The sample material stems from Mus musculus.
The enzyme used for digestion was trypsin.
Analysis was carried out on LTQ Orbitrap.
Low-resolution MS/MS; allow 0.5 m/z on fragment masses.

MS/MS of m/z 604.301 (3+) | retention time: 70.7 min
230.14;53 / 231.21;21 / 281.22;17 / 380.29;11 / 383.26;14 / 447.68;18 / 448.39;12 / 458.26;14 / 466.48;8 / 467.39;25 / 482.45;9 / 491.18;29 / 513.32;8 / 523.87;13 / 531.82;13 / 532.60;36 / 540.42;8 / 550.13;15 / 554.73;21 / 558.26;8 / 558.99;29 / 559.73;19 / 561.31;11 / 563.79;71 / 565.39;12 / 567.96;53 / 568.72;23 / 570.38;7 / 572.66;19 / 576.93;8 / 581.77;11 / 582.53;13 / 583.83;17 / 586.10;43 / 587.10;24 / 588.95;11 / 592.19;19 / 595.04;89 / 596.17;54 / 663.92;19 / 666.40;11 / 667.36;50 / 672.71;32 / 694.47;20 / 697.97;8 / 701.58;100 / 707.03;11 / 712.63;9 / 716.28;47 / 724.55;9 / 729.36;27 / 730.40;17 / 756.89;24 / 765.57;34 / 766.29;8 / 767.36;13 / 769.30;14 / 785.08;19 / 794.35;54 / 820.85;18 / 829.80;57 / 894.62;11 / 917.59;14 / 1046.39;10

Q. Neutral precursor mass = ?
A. Mass (neutral) 1809.881 Da, computed as (m/z − 1.00728) × 3.

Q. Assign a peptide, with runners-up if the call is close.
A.
- HVSIQEAESYAESVGAK(+6) (confidence 0.99)

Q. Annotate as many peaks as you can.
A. 281.22 y3, 380.29 y4, 467.39 y5, 667.36 y7, 917.59 y9, 523.87 y10++, 559.73 y11++, 565.39 b5, 694.47 b6, 765.57 b7, 383.26 b7++, 894.62 b8, 447.68 b8++, 491.18 b9++, 672.71 b12++, 716.28 b13++, 766.29 b14++, 794.35 b15++, 829.80 b16++, 482.45 b9-H2O++

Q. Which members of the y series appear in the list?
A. y3, y4, y5, y7, y9, y10 and y11.

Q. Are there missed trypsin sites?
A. Count: 0.